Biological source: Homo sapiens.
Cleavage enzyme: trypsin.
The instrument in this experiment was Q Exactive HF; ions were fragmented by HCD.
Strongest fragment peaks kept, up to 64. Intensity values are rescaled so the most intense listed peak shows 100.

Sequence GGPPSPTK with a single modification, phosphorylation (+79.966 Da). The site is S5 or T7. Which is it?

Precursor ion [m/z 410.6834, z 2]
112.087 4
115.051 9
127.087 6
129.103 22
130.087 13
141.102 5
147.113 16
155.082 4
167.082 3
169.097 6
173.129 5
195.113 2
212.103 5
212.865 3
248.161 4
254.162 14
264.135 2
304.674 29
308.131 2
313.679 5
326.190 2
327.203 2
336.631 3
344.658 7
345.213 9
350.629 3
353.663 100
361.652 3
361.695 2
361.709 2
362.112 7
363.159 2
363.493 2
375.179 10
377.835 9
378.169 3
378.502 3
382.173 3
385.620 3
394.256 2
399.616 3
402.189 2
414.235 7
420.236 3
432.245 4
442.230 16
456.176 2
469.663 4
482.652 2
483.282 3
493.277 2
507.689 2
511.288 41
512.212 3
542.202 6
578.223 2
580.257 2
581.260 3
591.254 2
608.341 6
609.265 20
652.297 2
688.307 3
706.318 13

The assignment to S5 agrees with y2 at 248.161 and y3 at 345.213, while the assignment to T7 does not. S5 bears the modification, and the peptide is GGPPS(ph)PTK.

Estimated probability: 0.99
Fragment assignments: 115.051 = b2 | 127.087 = internal-GP-CO | 129.103 = y1-H2O | 130.087 = y1-NH3 | 147.113 = y1 | 155.082 = internal-GP | 195.113 = internal-PP | 212.103 = b3 | 248.161 = y2 | 304.674 = y6-H3PO4++ | 327.203 = y3-H2O | 344.658 = y6-H2O++ | 345.213 = y3 | 353.663 = y6++ | 361.695 = p-H3PO4++ | 362.112 = internal-PPS(ph) | 382.173 = y7++ | 414.235 = y4-H3PO4 | 511.288 = y5-H3PO4 | 512.212 = y4 | 591.254 = y5-H2O | 608.341 = y6-H3PO4 | 609.265 = y5 | 688.307 = y6-H2O | 706.318 = y6